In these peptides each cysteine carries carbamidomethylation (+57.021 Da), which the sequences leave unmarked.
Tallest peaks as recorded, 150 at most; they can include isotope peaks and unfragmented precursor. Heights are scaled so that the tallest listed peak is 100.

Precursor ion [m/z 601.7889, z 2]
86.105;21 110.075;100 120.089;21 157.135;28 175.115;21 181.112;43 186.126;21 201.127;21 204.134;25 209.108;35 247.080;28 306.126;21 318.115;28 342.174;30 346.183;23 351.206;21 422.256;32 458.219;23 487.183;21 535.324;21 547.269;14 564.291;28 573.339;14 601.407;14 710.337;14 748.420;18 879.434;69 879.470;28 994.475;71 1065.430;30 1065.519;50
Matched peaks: 346.18 = y3, 564.29 = y5, 748.42 = y7, 879.43 = y8, 994.48 = y9, 1065.52 = y10, 209.11 = b2, 710.34 = b7, 547.27 = y5-NH3, 306.13 = b3-H2O, 181.11 = a2, 318.12 = internal ADM
Best candidate: HADMAIAFGNR (0.99)
Chemical formula: C51H79N17O15S | Calculated monoisotopic mass: 1201.5662 Da | Precursor error: -2.5 ppm | Cleavages seen: 7 of 10 | From protein: 4-hydroxy-3-methylbut-2-en-1-yl diphosphate synthase (flavodoxin) (ispG, O25342) | Protein positions: 309-319 | Taxon: Helicobacter pylori | Neutral mass: 1201.563 Da | Order not fixed by the main ion series: A5-I6, G9-R11

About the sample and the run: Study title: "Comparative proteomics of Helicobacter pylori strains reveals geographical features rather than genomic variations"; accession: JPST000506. Enzymatic digestion was performed using trypsin.